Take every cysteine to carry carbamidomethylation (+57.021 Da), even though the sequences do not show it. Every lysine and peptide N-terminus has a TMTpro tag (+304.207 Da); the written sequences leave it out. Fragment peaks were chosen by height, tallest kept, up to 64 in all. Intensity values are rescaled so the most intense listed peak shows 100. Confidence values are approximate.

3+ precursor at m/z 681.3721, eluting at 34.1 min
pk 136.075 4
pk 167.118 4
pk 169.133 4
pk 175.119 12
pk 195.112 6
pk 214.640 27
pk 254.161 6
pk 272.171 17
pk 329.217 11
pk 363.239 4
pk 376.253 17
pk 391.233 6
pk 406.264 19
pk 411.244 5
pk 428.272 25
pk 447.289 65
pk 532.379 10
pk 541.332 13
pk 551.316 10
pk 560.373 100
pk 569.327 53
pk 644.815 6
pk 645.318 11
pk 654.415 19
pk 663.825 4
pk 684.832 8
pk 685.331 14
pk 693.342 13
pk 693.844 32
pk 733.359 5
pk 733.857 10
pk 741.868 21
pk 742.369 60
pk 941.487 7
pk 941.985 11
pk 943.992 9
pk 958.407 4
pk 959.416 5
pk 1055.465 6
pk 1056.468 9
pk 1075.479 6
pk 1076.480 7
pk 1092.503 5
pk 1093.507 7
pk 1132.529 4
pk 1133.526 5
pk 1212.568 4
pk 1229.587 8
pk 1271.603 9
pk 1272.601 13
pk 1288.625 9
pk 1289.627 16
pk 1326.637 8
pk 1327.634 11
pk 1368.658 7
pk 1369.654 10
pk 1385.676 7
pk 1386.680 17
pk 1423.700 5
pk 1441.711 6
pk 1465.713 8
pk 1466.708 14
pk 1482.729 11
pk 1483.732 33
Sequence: AAIPPPVYEEQDRPR
Confidence: 99%
Other possibilities: n/a
Modifications: only the fixed ones; Chemical formula: C85[13C]7H145N23[15N]2O27; Calculated monoisotopic mass: 2041.0917 Da; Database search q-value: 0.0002; Source protein: Splicing factor 45 (RBM17, Q96I25)
Matched peaks: y1+ at 175.119, y2+ at 272.171, y3+ at 428.272, y3++ at 214.640, y8+ at 1092.503, y10+ at 1288.625, y10++ at 644.815, y11+ at 1385.676, y11++ at 693.342, y12+ at 1482.729, y12++ at 741.868, b1+ at 376.253, b2+ at 447.289, b3+ at 560.373, y2-H2O+ at 254.161, y3-NH3+ at 411.244, y8-NH3+ at 1075.479, y10-NH3+ at 1271.603, y11-NH3+ at 1368.658, y11-NH3++ at 684.832, y12-NH3+ at 1465.713, y12-NH3++ at 733.359, a3+ at 532.379, int(PP-CO) at 167.118, int(PP) at 195.112, int(PPPV) at 391.233, Y immonium at 136.075, y8-NH3+ isotope at 1076.480, y8+ isotope at 1093.507, y10-NH3+ isotope at 1272.601, y11-NH3+ isotope at 1369.654, y12-NH3+ isotope at 1466.708

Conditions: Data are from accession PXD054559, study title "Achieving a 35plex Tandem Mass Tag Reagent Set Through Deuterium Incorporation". Source organism: Homo sapiens. Protein digestion was performed with trypsin. Fragmentation used: HCD.